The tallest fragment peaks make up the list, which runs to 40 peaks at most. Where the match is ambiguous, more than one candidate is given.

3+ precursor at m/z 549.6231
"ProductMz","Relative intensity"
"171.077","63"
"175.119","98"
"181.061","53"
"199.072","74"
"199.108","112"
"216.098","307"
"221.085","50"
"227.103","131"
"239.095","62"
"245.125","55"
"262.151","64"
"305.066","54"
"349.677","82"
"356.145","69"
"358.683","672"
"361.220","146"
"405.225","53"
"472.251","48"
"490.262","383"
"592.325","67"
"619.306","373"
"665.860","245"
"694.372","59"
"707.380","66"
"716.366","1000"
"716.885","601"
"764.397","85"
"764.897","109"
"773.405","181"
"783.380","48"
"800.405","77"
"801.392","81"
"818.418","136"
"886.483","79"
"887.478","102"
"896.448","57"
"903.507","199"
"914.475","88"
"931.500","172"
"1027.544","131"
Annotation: 175.119: y1; 199.072: b2-NH3; 199.108: int PT; 216.098: b2; 227.103: int PE; 245.125: y2-NH3; 262.151: y2; 349.677: y6-H2O^2; 356.145: int PEE; 358.683: y6^2; 361.220: y3; 405.225: int TFR; 472.251: y4-H2O; 490.262: y4; 592.325: y10^2; 619.306: y5; 665.860: y11^2; 707.380: y12-H2O^2; 764.397: y13-H2O^2; 764.897: y13-NH3^2; 773.405: y13^2; 800.405: b7-H2O; 801.392: b7-NH3; 818.418: b7; 903.507: a8; 914.475: b8-NH3; 931.500: b8; 1027.544: y9
Assignment: TNTFRPTLPEEVSR
Est. probability: 99%
Mass error: +3.1 ppm; Matched intensity: 66%; Backbone bonds with an ion: 12 of 13; Protein: Autotaxin (Enpp2, Q9R1E6); Organism: Mus musculus; Residues the ladder does not order: P6-T7

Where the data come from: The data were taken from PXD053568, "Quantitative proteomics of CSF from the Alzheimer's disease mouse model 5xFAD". The origin of the sample is Mus musculus. 5 µL CSF digested with LysC/trypsin in ammonium bicarbonate with deoxycholate, reduced and alkylated, STAGE-tip C18 desalting; EASY-nLC 1000, 120 min gradient, Q Exactive HF, DDA and DIA; label-free quantification. The sample: material: cerebrospinal fluid. Proteins were cut into peptides with trypsin. Instrument used: Q Exactive HF. Fragmentation used: HCD.